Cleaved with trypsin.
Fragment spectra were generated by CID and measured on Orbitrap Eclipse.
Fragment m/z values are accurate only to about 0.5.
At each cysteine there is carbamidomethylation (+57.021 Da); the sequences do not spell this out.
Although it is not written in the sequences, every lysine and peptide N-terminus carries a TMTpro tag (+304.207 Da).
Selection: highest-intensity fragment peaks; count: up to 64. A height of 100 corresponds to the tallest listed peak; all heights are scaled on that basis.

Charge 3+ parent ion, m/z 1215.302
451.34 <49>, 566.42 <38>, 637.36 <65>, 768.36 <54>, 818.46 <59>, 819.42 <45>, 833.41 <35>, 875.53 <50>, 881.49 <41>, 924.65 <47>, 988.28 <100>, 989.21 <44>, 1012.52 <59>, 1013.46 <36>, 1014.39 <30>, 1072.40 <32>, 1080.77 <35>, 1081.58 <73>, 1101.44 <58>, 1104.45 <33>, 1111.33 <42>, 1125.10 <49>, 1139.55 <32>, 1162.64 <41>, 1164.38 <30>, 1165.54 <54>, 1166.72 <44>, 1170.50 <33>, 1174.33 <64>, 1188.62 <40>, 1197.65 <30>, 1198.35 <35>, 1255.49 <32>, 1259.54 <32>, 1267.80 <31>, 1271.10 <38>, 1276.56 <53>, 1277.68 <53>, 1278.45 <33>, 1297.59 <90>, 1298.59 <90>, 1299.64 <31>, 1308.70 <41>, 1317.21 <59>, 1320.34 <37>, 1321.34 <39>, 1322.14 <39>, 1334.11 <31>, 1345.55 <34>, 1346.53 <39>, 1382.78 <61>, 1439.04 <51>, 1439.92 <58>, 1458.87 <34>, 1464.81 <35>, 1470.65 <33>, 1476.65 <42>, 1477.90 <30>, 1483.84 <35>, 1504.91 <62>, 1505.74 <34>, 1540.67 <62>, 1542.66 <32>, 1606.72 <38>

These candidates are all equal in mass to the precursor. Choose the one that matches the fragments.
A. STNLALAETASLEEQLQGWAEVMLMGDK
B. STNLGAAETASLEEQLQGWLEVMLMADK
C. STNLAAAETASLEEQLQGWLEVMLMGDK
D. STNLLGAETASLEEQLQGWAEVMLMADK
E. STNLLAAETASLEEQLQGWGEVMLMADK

Best fit: E
In terms of matched b and y ions, the counts are 9 for A, 8 for B, 3 for C, 9 for D and 15 for E.

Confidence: 0.99
Fragment matches: {"451.34": "y1", "566.42": "y2", "637.36": "y3", "768.36": "y4", "833.41": "b5", "881.49": "y5", "1012.52": "y6", "1013.46": "y6 13C", "1174.33": "b19^2+", "1271.10": "y20^2+", "1276.56": "b10", "1277.68": "b10 13C", "1297.59": "y9", "1298.59": "y9 13C", "1483.84": "y10", "1540.67": "y11"}